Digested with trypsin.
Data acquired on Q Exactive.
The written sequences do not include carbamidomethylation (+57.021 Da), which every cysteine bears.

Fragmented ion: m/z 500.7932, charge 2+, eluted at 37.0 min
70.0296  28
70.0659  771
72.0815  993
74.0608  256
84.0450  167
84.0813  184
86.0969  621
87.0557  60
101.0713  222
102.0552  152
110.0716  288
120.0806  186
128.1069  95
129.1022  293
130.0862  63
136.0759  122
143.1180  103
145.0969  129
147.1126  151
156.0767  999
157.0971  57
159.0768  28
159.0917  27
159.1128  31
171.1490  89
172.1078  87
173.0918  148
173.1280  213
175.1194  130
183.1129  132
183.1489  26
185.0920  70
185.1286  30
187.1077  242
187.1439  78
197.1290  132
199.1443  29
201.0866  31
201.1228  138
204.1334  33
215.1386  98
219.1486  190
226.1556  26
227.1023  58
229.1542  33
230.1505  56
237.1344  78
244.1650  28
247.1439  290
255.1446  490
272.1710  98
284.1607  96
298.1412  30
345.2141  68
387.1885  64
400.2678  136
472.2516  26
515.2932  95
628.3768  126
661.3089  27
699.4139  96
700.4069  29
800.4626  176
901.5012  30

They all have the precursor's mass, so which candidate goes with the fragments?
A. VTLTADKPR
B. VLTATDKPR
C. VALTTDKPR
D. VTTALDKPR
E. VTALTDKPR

Option D, VTTALDKPR.

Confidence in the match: 0.99
Peak assignments: 72.08 is immonium V | 70.07 is immonium P | 86.10 is immonium L/I | 255.14 is y2-NH3 | 74.06 is immonium T | 173.13 is a2 | 84.08 is immonium K-NH3 | 800.46 is y7 | 173.09 is int TA | 201.12 is b2 | 400.27 is y3 | 183.11 is b2-H2O | 175.12 is y1 | 145.10 is int TA-CO | 628.38 is y5 | 272.17 is y2 | 699.41 is y6 | 284.16 is b3-H2O | 515.29 is y4 | 901.50 is y8 | 185.13 is int AL | 226.16 is int KP